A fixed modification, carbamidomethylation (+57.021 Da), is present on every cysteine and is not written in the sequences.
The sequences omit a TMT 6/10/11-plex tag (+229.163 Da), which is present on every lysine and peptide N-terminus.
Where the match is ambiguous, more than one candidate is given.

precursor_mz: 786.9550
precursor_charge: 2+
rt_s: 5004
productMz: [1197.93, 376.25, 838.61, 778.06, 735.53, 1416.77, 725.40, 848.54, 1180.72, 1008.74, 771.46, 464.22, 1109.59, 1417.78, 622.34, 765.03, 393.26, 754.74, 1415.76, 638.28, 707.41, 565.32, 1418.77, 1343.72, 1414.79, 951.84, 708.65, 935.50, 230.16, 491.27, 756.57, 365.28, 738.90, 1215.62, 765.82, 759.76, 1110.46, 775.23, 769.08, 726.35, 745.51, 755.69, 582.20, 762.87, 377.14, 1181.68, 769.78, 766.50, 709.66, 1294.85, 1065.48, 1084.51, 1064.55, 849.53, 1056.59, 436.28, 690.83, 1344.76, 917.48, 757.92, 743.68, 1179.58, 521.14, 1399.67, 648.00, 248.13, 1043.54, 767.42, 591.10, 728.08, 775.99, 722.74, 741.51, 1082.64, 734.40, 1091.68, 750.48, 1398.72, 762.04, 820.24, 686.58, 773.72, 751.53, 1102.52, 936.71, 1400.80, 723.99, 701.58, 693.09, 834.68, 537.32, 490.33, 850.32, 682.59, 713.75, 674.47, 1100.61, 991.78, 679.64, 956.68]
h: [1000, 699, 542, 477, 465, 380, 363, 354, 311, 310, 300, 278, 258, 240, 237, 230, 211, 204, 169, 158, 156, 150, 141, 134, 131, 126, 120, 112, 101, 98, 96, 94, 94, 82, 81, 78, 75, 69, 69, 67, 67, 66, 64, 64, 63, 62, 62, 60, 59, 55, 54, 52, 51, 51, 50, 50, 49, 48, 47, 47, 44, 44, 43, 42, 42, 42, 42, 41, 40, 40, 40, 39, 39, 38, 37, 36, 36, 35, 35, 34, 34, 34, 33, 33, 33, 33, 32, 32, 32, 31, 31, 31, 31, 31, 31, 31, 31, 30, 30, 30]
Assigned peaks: a1 at 365.28, y1 at 376.25, y1 13C at 377.14, b1 at 393.26, a2 at 436.28, b2 at 464.22, y2 at 491.27, a3 at 537.32, b3 at 565.32, b4 at 622.34, y3 at 638.28, y4-18 or a5 at 707.41, y4 at 725.40, y4 13C at 726.35, b5 at 735.53, precursor-18(2+) at 778.06, y5 at 838.61, b6 at 848.54, b6 13C at 849.53, b7-18 at 917.48, b7 at 935.50, y6 at 951.84, y7 at 1008.74, b8-18 at 1064.55, b8 at 1082.64, y8-18 at 1091.68, y8 at 1109.59, y8 13C at 1110.46, b9-18 at 1179.58, y9 at 1180.72, y9 13C at 1181.68, b9 at 1197.93
First choice: YATGILSFDK
Certainty: very strong
Mods: only the fixed ones
Chemical formula: C68[13C]8H119N13[15N]2O20
Calculated mass: 1571.8965 Da
Precursor mass error: -0.7 ppm
Bond coverage: 9 of 9
Protein match: Haptoglobin (HP, P00738)
Residues: 370-379
Species: Homo sapiens
Observed mass: 1571.895 Da

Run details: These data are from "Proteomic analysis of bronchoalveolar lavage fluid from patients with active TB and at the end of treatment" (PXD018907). Organism: Homo sapiens. Sample conditions: material: bronchoalveolar lavage fluid supernatant; mixed groups: active TB pretreatment and end of treatment in one TMT set; extract: albumin and IgG depleted, C18 StageTip fractionated peptides; fraction: fraction 7. The proteins underwent trypsin digestion. Instrument used: Orbitrap Fusion Lumos. Fragmentation used: CID. Fragment masses are of low resolution, good to about 0.5 m/z.